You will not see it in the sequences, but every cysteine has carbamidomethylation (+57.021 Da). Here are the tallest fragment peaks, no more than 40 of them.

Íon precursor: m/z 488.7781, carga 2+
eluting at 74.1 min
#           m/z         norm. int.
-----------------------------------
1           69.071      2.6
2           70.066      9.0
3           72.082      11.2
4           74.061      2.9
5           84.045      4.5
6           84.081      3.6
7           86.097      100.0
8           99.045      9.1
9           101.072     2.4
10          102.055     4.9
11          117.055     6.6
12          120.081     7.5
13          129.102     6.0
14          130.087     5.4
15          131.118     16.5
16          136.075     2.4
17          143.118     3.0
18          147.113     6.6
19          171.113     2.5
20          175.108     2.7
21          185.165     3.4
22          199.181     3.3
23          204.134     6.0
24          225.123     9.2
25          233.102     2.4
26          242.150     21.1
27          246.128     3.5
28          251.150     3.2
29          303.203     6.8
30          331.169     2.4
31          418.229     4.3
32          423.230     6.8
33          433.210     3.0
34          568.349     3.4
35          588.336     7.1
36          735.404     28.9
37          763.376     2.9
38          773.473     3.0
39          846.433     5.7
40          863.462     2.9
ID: IQFGIDVGK - near certain
Modified residues: none
Chemical formula: C45H73N11O13
Monoisotopic mass: 975.5389 Da
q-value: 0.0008
Protein: Pyruvate kinase (WBGene00108891, A0A2A6BV53)
Position in protein: 1399-1407
Taxon: Pristionchus pacificus
Observed mass: 975.542 Da
Matched peaks: 86.10 (imm(L/I)); 735.40 (y7); 242.15 (b2); 72.08 (imm(V)); 225.12 (b2-NH3); 120.08 (imm(F)); 588.34 (y6); 303.20 (y3); 423.23 (y8-H2O(2+)); 147.11 (y1); 204.13 (y2); 129.10 (y1-H2O); 846.43 (y8-NH3); 130.09 (y1-NH3); 84.05 (imm(Q-NH3)); 418.23 (y4); 84.08 (imm(K-NH3)); 433.21 (internal FGID); 143.12 (internal GI-CO); 863.46 (y8); 171.11 (internal GI); 101.07 (imm(Q))

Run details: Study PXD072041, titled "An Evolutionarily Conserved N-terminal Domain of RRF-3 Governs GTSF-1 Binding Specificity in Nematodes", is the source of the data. Species in the dataset: Caenorhabditis briggsae and Pristionchus pacificus. Sample conditions: material: whole animals (gravid adults); genotype: wild type; treatment: IgG control (rabbit IgG); time: adult; extract: immunoprecipitation. Cleavage enzyme: trypsin. The instrument in this experiment was Q Exactive Plus; ions were fragmented by HCD.